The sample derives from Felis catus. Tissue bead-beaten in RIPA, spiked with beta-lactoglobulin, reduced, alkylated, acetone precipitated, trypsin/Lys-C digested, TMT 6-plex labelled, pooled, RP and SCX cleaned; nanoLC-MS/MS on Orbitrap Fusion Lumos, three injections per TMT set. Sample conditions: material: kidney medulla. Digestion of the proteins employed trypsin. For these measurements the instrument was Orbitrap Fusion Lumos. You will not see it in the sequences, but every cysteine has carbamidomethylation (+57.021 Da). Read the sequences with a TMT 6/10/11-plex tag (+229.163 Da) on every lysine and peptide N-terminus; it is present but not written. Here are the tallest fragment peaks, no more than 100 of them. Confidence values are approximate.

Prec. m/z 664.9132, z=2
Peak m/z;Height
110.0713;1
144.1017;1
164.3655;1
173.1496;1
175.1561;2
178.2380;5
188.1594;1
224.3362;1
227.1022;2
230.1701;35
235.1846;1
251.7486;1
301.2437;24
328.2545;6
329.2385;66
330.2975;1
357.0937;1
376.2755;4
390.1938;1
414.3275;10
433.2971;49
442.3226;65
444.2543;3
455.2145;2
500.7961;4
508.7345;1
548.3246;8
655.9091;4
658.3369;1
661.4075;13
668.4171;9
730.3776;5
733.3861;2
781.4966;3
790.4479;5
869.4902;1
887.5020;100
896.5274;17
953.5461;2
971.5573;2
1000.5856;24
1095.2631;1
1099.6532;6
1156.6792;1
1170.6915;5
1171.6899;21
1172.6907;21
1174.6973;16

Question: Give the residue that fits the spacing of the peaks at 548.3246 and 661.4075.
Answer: The peaks are 113.0829 apart, matching leucine or isoleucine (L/I) with residue mass 113.0841.

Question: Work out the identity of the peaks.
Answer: 376.2755 y1 +K, 433.2971 y2 +G, 548.3246 y3 +N[Deamidated], 661.4075 y4 +L, 790.4479 y5 +E, 887.5020 y6 +P, 444.2543 y6++, 1000.5856 y7 +I, 500.7961 y7++, 329.2385 b1 +V, 442.3226 b2 +I, 668.4171 b4 +PE, 781.4966 b5 +L, 896.5274 b6 +N[Deamidated], 953.5461 b7 +G, 869.4902 y6-H2O, 301.2437 a1, 414.3275 a2, 655.9091 prec-H2O++, 227.1022 internal PE, 455.2145 internal PELN[Deamidated], 230.1701 whole tag

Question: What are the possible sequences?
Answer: VIPELN[Deamidated]GK
Estimated confidence: 99%

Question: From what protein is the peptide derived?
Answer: Glyceraldehyde-3-phosphate dehydrogenase (GAPDH, Q9N2D5), residues 218 to 225 (not unique: other genes encoding it, 1).

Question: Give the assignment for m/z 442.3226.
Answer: The signal at m/z 442.3226 is annotated b2: the first 2 residues (VI), charge 1+.

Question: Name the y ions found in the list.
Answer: y1, y2, y3, y4, y5, y6 and y7.

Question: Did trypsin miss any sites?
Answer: No site was missed.